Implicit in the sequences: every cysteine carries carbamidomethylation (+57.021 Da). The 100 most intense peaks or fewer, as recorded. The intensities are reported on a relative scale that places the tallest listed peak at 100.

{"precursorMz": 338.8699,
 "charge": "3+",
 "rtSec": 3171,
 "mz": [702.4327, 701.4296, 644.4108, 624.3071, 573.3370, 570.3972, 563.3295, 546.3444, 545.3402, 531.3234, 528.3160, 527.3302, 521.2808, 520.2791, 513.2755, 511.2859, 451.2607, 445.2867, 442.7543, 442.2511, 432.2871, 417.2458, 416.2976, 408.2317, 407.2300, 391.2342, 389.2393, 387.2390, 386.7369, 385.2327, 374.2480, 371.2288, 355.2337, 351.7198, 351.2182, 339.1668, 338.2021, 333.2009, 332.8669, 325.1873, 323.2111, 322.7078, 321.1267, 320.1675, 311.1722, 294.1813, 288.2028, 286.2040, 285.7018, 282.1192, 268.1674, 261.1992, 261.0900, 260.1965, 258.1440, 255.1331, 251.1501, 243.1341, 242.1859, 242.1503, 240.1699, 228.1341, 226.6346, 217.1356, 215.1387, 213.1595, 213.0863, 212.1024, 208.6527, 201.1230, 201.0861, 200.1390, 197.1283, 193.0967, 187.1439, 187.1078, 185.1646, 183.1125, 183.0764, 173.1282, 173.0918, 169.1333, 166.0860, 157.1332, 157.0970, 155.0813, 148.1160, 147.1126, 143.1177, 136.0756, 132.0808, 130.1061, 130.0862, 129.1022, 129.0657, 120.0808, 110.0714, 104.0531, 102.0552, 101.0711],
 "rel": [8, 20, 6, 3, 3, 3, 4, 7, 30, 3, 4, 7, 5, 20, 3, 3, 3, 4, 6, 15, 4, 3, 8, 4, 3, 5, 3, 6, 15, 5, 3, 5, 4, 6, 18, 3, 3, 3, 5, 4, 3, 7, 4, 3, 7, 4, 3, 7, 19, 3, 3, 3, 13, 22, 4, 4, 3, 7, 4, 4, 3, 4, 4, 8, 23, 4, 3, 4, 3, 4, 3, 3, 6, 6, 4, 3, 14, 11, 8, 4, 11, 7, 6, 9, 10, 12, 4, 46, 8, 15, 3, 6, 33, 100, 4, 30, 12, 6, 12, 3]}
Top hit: LEAGVERIK
Conf.: firm
Mods: none
Mass error: +0.9 ppm
Share of listed intensity explained: 52%
Bond coverage: 8 of 8
Protein: Guanine nucleotide-binding protein G(I)/G(S)/G(O) subunit gamma-10 (GNG10, P50151)
Taxon: Homo sapiens
Order taken from the database: none
Assigned peaks: 102.0552 is imm(E) | 129.1022 is y1-18 | 130.0862 is y1-17 | 130.1061 is y1-18+i | 147.1126 is y1 | 148.1160 is y1+i | 200.1390 is y3-17^2 | 208.6527 is y3^2 | 215.1387 is a2 | 228.1341 is int. AGV | 242.1859 is y2-18 | 243.1341 is b2 | 260.1965 is y2 | 261.1992 is y2+i | 322.7078 is y5^2 | 323.2111 is y5^2+i | 332.8669 is precursor-18^3 | 333.2009 is precursor-18^3+i | 351.2182 is y6^2 | 351.7198 is y6^2+i | 386.7369 is y7^2 | 387.2390 is y7^2+i | 416.2976 is y3 | 442.2511 is y8-18^2 | 442.7543 is y8-18^2+i | 451.2607 is y8^2 | 527.3302 is y4-18 | 528.3160 is y4-17 | 545.3402 is y4 | 546.3444 is y4+i | 644.4108 is y5 | 701.4296 is y6 | 702.4327 is y6+i

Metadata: Organism of origin: Homo sapiens. Protease: trypsin. Fragmentation technique: HCD.